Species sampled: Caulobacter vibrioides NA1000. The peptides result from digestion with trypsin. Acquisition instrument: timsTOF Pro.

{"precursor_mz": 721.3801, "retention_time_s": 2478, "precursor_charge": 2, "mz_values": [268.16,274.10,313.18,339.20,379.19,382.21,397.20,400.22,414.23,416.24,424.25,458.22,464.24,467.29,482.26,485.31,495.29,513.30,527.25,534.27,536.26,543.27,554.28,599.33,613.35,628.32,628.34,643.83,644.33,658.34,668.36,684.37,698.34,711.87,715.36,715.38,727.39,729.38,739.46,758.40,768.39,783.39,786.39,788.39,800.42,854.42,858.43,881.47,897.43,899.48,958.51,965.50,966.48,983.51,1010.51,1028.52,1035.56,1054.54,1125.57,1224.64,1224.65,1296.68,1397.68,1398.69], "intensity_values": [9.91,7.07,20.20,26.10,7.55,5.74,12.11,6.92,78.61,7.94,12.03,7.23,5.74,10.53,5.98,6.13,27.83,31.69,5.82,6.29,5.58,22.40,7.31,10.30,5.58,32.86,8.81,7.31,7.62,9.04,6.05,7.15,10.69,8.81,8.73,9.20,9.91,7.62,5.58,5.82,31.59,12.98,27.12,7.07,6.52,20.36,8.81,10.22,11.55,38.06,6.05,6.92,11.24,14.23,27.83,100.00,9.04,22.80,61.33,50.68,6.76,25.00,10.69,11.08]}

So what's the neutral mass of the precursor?
1440.746 Da [(m/z − 1.00728) × 2].

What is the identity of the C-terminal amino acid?
The residue is glycine (G).

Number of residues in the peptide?
16 residues.

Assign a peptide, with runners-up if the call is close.
AVAASIDSALEPVAAG (very strong)

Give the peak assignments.
internal-PVA = 268.16, internal-DSA = 274.10, b4 = 313.18, internal-PVAA = 339.20, b5-H2O = 382.21, internal-EPVA = 397.20, b5 = 400.22, y5 = 414.23, a6 = 485.31, b6-H2O = 495.29, b6 = 513.30, y6 = 543.27, b7 = 628.32, b8 = 715.36, y8 = 727.39, a9 = 758.40, b9-H2O = 768.39, b9 = 786.39, b10-H2O = 881.47, b10 = 899.48, b11-H2O = 1010.51, b11 = 1028.52, b12 = 1125.57, b13 = 1224.65